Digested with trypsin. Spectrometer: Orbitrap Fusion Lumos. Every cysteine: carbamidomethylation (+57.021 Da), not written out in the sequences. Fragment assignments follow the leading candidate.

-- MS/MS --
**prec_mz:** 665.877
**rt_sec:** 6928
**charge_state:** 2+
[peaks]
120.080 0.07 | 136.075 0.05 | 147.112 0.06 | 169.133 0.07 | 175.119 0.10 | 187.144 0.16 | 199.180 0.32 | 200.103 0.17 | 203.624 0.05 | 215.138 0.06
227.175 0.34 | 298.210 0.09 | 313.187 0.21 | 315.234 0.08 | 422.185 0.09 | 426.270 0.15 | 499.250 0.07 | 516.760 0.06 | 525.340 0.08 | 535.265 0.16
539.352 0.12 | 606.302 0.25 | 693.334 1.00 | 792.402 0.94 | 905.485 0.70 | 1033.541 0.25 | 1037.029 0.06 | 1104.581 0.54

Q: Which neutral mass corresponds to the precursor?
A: By the relation M = (m/z − 1.00728) × 2, M is 1329.739 Da.

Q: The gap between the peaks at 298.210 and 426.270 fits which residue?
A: The residue matching the gap of 128.060 is glutamine (Q), residue mass 128.059.

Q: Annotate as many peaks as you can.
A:
- 175.119: y1
- 199.180: a2
- 200.103: internal AQ
- 227.175: b2
- 298.210: b3
- 313.187: internal LAQ
- 422.185: y3
- 426.270: b4
- 535.265: y4
- 539.352: b5
- 606.302: y5
- 693.334: y6
- 792.402: y7
- 905.485: y8
- 1033.541: y9
- 1104.581: y10

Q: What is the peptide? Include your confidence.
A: LLAQLVSALCSR [99%]

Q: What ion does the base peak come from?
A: m/z 693.334, ion y6, the last 6 residues (SALCSR), charge 1+.